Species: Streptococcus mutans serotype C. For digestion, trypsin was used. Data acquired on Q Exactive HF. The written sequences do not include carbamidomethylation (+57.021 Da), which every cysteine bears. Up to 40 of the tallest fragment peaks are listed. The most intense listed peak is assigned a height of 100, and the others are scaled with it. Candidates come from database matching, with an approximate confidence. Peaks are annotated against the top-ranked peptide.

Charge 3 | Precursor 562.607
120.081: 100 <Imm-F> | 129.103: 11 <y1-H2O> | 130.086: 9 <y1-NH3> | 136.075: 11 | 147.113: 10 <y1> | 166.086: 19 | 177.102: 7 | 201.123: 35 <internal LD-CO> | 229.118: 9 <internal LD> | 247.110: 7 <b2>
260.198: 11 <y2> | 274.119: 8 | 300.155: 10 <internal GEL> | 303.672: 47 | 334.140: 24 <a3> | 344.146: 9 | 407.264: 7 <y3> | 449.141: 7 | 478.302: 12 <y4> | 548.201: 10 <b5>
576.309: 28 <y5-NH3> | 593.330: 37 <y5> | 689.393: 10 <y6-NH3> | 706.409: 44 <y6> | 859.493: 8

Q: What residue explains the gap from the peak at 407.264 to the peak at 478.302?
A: The residue mass of alanine (A) is 71.037, which matches the gap of 71.038.

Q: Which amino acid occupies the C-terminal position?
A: That is lysine (K).

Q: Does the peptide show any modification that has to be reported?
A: Yes. Modification(s): oxidation on M2.

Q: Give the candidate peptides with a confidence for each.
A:
1. VM[Oxidation]DGELDGFIDAFLK (99%)